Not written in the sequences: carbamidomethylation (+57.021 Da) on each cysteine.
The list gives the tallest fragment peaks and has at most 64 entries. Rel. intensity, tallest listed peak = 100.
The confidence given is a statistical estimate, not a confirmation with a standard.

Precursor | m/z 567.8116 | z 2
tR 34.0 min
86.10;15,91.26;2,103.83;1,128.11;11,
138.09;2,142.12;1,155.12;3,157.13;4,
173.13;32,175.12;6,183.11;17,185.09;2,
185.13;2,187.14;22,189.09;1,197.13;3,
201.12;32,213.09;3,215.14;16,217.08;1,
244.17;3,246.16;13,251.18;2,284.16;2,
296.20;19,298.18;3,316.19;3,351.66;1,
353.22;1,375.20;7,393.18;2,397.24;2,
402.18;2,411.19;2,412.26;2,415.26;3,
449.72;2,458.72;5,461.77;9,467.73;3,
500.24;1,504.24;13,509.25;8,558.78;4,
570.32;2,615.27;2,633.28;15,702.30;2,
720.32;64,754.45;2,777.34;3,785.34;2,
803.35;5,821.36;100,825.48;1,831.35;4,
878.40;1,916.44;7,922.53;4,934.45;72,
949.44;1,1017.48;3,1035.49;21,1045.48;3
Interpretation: PDPAK(prop)SAPAPK
P(correct): 40%
Precursor neutral mass: 1133.609 Da
Peak identities: {"y9 2+": 461.77, "y9": 922.53, "y2": 244.17, "y3-NH3": 298.18, "b2": 213.09, "a2": 185.09, "y6": 570.32, "y4": 412.26, "y7": 754.45, "y8": 825.48}

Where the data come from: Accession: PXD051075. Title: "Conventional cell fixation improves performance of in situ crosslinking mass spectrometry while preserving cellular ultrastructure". The study's record names Escherichia coli and Homo sapiens. Digested with trypsin. Peptides were fragmented with HCD and the spectra were recorded on Orbitrap Eclipse.